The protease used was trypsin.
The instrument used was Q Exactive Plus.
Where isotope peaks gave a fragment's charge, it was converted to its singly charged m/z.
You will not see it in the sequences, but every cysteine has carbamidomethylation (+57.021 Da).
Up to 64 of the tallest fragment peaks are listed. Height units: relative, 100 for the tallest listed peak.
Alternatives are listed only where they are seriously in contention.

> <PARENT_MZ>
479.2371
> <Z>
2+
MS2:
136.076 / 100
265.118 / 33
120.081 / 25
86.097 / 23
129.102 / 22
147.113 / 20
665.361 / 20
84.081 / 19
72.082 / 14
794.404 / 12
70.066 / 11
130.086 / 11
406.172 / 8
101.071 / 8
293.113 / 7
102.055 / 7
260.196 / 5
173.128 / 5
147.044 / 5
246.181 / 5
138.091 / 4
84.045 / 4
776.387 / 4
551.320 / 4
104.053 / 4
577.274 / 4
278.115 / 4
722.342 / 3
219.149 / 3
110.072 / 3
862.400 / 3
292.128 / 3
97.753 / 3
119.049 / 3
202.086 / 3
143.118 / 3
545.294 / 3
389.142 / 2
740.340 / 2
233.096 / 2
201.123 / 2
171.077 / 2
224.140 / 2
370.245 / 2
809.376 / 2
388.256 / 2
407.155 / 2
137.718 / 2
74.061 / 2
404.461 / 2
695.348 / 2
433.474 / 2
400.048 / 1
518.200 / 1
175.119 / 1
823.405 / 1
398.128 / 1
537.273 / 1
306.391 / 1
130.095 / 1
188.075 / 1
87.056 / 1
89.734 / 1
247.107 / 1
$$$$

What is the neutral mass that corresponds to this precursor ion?
The calculation (m/z − 1.00728) × 2 returns 956.460 Da.

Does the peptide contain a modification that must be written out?
No, there is none to report.

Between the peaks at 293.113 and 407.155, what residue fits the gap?
The match is asparagine (N): gap 114.042, residue mass 114.043.

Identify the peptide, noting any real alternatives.
YENYQIK
Conf.: confident, 99%

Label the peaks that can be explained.
| m/z | ion |
|---|---|
| 136.08 | Imm-Y |
| 265.12 | a2 |
| 86.10 | Imm-L/I |
| 129.10 | y1-H2O |
| 147.11 | y1 |
| 665.36 | y5 |
| 84.08 | Imm-K-NH3 |
| 794.40 | y6 |
| 130.09 | y1-NH3 |
| 406.17 | NYQ internal |
| 101.07 | Imm-Q |
| 293.11 | b2 |
| 102.06 | Imm-E |
| 260.20 | y2 |
| 84.05 | Imm-E-H2O |
| 776.39 | y6-H2O |
| 551.32 | y4 |
| 278.12 | NY internal |
| 292.13 | YQ internal |
| 389.14 | b3-H2O |
| 370.25 | y3-H2O |
| 388.26 | y3 |
| 407.16 | b3 |
| 87.06 | Imm-N |